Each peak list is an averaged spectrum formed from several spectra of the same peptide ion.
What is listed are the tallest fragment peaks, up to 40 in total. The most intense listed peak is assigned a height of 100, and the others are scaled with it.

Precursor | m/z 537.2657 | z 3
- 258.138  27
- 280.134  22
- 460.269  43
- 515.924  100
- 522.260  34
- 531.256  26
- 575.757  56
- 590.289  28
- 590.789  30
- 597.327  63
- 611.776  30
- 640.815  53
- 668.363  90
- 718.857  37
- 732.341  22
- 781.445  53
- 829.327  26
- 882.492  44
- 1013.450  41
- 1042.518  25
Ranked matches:
1) [Acetyl]-MGVTHC[Carbamidomethyl]TIAHALEK 0.99
Elemental formula: C68H112N20O21S2 | Monoisotopic mass: 1608.7752 Da | Bond coverage: 10 of 13 | Protein: Sucrose synthase 2 (SUS1, P49036) | Position in protein: 432-445 | Species: Zea mays
Explained peaks: y2-H2O = 258.138, internal-AHA = 280.134, y4 = 460.269, precursor-H2O^3+ = 531.256, b10^2+ = 575.757, y10^2+ = 590.289, y10^2+ isotope = 590.789, y5 = 597.327, y11^2+ = 640.815, y6 = 668.363, y13^2+ = 718.857, b13^2+ = 732.341, y7 = 781.445, b7 = 829.327, y8 = 882.492, b9 = 1013.450, y9 = 1042.518

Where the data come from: Species of origin: Zea mays. The spectra were recorded with CID fragmentation.